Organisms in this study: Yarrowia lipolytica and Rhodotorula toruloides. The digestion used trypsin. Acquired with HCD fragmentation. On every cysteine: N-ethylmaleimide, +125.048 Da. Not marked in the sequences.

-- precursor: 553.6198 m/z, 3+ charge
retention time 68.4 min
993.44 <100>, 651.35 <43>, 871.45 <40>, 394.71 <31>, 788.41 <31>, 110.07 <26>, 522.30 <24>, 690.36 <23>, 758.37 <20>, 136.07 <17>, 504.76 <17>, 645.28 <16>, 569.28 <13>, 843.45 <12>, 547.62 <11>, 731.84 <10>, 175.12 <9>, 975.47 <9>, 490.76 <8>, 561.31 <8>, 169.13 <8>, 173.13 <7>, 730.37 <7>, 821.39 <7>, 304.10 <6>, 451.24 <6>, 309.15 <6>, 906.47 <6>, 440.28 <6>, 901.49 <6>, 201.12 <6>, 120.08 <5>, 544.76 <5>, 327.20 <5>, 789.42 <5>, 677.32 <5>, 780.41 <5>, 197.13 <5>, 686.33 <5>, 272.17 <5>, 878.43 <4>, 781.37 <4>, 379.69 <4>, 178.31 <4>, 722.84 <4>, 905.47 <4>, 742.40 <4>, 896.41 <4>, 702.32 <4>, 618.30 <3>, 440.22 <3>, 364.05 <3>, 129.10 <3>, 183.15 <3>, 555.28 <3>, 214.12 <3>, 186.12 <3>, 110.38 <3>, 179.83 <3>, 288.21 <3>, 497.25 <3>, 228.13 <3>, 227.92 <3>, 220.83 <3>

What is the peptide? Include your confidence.
RYPCLLHEFSIR, 0.99

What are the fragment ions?
110.07	imm H
120.08	imm F
136.07	imm Y
173.13	SI-CO internal
175.12	y1
201.12	SI internal
288.21	y2
379.69	b5++
394.71	y6++
451.24	y7++
504.76	b7++
522.30	y4
547.62	parent-H2O+++
569.28	b8++
645.28	b4
651.35	y5
686.33	b10++
730.37	a5
758.37	b5
788.41	y6
843.45	a6
871.45	b6
901.49	y7

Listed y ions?
y1, y2, y4, y5, y6 and y7.